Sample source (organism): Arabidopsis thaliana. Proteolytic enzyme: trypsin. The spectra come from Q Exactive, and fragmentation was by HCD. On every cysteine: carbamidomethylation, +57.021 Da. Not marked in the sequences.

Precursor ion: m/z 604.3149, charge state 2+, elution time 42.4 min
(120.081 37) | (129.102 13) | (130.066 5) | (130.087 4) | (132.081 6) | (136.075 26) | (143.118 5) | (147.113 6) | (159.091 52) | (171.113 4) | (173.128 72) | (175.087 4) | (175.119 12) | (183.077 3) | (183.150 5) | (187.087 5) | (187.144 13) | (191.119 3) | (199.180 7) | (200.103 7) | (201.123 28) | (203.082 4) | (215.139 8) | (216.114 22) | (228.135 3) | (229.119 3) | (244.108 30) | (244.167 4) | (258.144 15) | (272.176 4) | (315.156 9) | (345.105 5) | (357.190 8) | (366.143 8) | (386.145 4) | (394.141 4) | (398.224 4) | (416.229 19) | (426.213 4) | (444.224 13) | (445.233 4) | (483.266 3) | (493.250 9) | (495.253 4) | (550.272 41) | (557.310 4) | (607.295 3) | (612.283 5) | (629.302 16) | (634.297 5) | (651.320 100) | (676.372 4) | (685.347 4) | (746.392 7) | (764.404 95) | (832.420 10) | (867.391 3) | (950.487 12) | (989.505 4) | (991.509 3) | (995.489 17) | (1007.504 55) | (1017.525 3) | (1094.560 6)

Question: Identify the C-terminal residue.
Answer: Arginine, written R.

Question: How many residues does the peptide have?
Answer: It has 11 residues.

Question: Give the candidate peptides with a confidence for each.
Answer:
1. SLGWLTGGFNR	99%

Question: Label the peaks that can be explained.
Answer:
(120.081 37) [imm. F] | (129.102 13) [unassigned] | (130.066 5) [unassigned] | (130.087 4) [unassigned] | (132.081 6) [unassigned] | (136.075 26) [unassigned] | (143.118 5) [int LG-CO] | (147.113 6) [unassigned] | (159.091 52) [imm. W] | (171.113 4) [int LG] | (173.128 72) [a2] | (175.087 4) [unassigned] | (175.119 12) [y1] | (183.077 3) [unassigned] | (183.150 5) [unassigned] | (187.087 5) [unassigned] | (187.144 13) [int LT-CO] | (191.119 3) [unassigned] | (199.180 7) [unassigned] | (200.103 7) [unassigned] | (201.123 28) [b2] | (203.082 4) [unassigned] | (215.139 8) [int LT] | (216.114 22) [int GW-CO] | (228.135 3) [unassigned] | (229.119 3) [unassigned] | (244.108 30) [int GW] | (244.167 4) [unassigned] | (258.144 15) [b3] | (272.176 4) [unassigned] | (315.156 9) [unassigned] | (345.105 5) [unassigned] | (357.190 8) [int LGW] | (366.143 8) [unassigned] | (386.145 4) [unassigned] | (394.141 4) [unassigned] | (398.224 4) [unassigned] | (416.229 19) [a4] | (426.213 4) [b4-H2O] | (444.224 13) [b4] | (445.233 4) [unassigned] | (483.266 3) [unassigned] | (493.250 9) [y4] | (495.253 4) [y9-H2O 2+] | (550.272 41) [y5] | (557.310 4) [b5] | (607.295 3) [unassigned] | (612.283 5) [unassigned] | (629.302 16) [unassigned] | (634.297 5) [y6-NH3] | (651.320 100) [y6] | (676.372 4) [unassigned] | (685.347 4) [unassigned] | (746.392 7) [y7-H2O] | (764.404 95) [y7] | (832.420 10) [unassigned] | (867.391 3) [unassigned] | (950.487 12) [y8] | (989.505 4) [unassigned] | (991.509 3) [unassigned] | (995.489 17) [unassigned] | (1007.504 55) [y9] | (1017.525 3) [unassigned] | (1094.560 6) [unassigned]